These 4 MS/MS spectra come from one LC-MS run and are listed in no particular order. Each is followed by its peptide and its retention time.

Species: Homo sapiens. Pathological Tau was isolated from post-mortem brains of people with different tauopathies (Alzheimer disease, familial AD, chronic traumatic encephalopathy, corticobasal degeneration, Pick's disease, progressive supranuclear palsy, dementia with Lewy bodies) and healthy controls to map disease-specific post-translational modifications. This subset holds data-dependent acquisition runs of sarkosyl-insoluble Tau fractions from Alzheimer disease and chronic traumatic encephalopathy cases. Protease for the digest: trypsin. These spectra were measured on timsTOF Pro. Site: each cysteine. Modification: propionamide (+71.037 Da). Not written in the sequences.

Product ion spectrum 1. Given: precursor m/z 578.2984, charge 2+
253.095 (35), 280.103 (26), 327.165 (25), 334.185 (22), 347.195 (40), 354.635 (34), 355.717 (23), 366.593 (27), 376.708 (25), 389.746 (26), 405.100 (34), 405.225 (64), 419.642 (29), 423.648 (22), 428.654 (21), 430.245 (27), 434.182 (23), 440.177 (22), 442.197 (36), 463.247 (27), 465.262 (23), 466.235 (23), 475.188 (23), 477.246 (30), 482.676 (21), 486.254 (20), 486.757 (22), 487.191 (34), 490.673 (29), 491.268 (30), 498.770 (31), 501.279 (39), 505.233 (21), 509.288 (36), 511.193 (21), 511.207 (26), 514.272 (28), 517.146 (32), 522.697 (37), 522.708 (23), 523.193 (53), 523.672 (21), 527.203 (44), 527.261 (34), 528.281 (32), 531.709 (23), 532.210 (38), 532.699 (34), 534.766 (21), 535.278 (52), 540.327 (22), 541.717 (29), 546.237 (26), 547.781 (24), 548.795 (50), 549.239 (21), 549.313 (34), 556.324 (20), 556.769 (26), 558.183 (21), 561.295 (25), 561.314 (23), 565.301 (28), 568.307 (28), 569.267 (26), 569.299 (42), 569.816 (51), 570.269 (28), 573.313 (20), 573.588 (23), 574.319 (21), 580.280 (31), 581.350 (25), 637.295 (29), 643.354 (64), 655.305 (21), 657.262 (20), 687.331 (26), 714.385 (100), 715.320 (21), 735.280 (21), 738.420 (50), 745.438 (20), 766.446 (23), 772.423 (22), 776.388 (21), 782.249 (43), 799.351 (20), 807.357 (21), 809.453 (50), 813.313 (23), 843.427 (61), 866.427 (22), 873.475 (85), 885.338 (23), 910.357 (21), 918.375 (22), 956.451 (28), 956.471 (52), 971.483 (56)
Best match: SPQEAAAAPGTR
How sure: 99%
What each peak is:
430.245  y(4)
442.197  b(4)
477.246  y(10)-H2O^2
486.254  y(10)^2
486.757  y(10)^2+i
501.279  y(5)
534.766  y(11)^2
637.295  b(7)-H2O
643.354  y(7)
655.305  b(7)
714.385  y(8)
843.427  y(9)
971.483  y(10)
RT: 10.8 min

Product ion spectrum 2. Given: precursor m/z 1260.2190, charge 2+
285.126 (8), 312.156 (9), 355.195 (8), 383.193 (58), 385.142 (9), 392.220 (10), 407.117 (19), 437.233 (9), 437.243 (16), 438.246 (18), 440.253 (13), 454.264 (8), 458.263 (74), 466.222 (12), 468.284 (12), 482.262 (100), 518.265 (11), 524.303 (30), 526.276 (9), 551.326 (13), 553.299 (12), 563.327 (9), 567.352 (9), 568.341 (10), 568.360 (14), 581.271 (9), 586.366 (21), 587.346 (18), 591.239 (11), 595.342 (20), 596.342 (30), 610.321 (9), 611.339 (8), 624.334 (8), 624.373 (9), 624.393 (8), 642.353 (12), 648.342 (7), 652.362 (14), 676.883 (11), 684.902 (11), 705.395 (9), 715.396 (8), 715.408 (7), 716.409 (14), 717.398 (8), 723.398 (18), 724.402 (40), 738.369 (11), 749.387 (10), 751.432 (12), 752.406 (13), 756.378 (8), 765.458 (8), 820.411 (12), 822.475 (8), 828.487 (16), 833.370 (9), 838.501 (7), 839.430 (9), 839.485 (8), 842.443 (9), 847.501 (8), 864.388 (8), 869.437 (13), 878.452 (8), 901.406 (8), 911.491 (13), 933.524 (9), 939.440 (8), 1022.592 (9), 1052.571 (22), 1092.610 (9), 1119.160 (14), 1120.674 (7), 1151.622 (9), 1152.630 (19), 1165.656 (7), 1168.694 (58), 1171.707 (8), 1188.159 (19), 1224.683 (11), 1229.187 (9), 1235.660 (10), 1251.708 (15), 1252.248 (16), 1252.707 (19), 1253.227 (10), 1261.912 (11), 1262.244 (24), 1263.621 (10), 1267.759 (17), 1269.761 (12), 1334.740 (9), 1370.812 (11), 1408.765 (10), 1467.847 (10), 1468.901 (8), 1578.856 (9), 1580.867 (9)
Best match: APDVVIGADTIVTVGGLILEKPVDK
How sure: 99%
What each peak is:
312.156  PDV internal
355.195  a(4)
383.193  b(4)
440.253  y(4)-H2O
454.264  a(5)
458.263  y(4)
482.262  b(5)
524.303  PDVVI internal
567.352  a(6)
568.341  y(5)-H2O
586.366  y(5)
595.342  b(6)
624.373  a(7)
652.362  b(7)
684.902  y(13)^2
705.395  b(8)-H2O
715.396  y(6)
723.398  b(8)
820.411  b(9)-H2O
828.487  y(7)
1022.592  b(21)-H2O^2
1052.571  b(11)
1151.622  b(12)
1168.694  y(11)
1224.683  y(24)^2
1251.708  parent-NH3^2
1267.759  y(12)
1408.765  b(15)
1578.856  b(17)
RT: 99.6 min

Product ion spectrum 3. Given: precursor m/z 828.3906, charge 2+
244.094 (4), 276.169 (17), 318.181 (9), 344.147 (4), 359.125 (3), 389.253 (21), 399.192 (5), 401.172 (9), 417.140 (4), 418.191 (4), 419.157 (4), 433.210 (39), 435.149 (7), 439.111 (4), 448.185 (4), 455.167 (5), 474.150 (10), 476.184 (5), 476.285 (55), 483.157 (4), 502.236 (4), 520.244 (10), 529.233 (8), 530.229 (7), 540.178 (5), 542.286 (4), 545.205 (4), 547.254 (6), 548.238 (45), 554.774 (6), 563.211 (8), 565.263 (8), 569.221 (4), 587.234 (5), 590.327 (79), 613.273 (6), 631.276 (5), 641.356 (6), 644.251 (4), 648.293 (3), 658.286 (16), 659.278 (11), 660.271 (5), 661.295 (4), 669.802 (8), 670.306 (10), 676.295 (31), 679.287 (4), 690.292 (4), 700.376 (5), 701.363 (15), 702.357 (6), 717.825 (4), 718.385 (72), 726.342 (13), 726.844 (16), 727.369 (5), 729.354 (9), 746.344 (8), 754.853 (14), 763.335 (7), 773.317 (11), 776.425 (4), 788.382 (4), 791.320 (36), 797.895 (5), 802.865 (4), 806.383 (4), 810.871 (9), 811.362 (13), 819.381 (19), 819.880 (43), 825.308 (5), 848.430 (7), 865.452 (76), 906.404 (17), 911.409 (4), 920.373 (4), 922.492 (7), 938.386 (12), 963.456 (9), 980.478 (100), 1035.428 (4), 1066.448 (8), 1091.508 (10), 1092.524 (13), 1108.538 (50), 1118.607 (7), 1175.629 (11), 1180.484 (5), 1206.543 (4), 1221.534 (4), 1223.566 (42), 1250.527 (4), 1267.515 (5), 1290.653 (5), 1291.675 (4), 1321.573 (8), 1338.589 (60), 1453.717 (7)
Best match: FGIDDQDFQNSLTR
How sure: 99%
What each peak is:
244.094  DQ internal
276.169  y(2)
318.181  b(3)
344.147  IDD internal
389.253  y(3)
433.210  b(4)
474.150  DDQD internal
476.285  y(4)
520.244  a(5)
530.229  b(5)-H2O
548.238  b(5)
554.774  y(9)^2
590.327  y(5)
658.286  b(6)-H2O
659.278  b(6)-NH3
661.295  y(11)-NH3^2
669.802  y(11)^2
670.306  y(11)^2+i
676.295  b(6)
700.376  y(6)-H2O
701.363  y(6)-NH3
717.825  y(12)-NH3^2
718.385  y(6)
726.342  y(12)^2
726.844  y(12)^2+i
746.344  y(13)-NH3^2
754.853  y(13)^2
773.317  b(7)-H2O
791.320  b(7)
819.381  parent-H2O^2
819.880  parent-NH3^2
848.430  y(7)-NH3
865.452  y(7)
920.373  b(8)-H2O
938.386  b(8)
963.456  y(8)-NH3
980.478  y(8)
1066.448  b(9)
1091.508  y(9)-NH3
1108.538  y(9)
1180.484  b(10)
1206.543  y(10)-NH3
1223.566  y(10)
1267.515  b(11)
1321.573  y(11)-NH3
1338.589  y(11)
RT: 66.2 min

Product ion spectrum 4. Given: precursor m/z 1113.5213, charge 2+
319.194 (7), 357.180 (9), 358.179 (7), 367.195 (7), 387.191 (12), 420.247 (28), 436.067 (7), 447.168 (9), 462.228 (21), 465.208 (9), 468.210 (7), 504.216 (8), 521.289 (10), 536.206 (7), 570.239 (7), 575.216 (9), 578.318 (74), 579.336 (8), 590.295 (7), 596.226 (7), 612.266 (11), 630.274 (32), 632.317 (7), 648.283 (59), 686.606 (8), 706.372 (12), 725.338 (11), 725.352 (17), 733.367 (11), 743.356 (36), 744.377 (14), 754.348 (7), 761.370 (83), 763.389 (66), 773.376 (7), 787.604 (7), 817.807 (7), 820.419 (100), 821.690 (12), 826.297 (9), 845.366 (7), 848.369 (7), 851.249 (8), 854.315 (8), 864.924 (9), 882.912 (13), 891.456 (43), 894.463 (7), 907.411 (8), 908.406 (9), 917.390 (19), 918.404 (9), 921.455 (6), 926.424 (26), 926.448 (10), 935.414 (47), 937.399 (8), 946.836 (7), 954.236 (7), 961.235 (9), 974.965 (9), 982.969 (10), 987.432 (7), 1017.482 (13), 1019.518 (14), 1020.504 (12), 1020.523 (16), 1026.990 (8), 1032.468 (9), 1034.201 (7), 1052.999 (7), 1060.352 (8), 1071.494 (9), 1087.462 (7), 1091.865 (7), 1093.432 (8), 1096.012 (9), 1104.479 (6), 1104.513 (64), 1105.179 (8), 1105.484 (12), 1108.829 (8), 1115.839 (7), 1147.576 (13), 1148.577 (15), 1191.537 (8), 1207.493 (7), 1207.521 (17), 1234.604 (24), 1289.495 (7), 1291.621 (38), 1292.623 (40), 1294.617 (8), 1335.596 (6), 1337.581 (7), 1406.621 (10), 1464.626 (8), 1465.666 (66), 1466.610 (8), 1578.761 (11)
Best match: SSSISGEICGSQQAGGGAGTTTAK
How sure: 99%
What each peak is:
319.194  y(3)
357.180  b(4)-H2O
387.191  ISGE internal
420.247  y(4)
447.168  CGSQ internal
462.228  b(5)
521.289  y(5)
578.318  y(6)
630.274  b(7)-H2O
632.317  y(7)-NH3
648.283  b(7)
706.372  y(8)
733.367  a(8)
743.356  b(8)-H2O
761.370  b(8)
763.389  y(9)
820.419  y(10)
882.912  y(19)^2
891.456  y(11)
917.390  b(9)-H2O
926.424  y(20)^2
935.414  b(9)
982.969  y(21)^2
1017.482  y(22)-H2O^2
1019.518  y(12)
1020.523  y(12)+i
1104.513  parent-H2O^2
1147.576  y(13)
1148.577  y(13)+i
1207.521  b(12)
1234.604  y(14)
1291.621  y(15)
1292.623  y(15)+i
1335.596  b(13)
1406.621  b(14)
1465.666  y(16)
1578.761  y(17)
RT: 32.5 min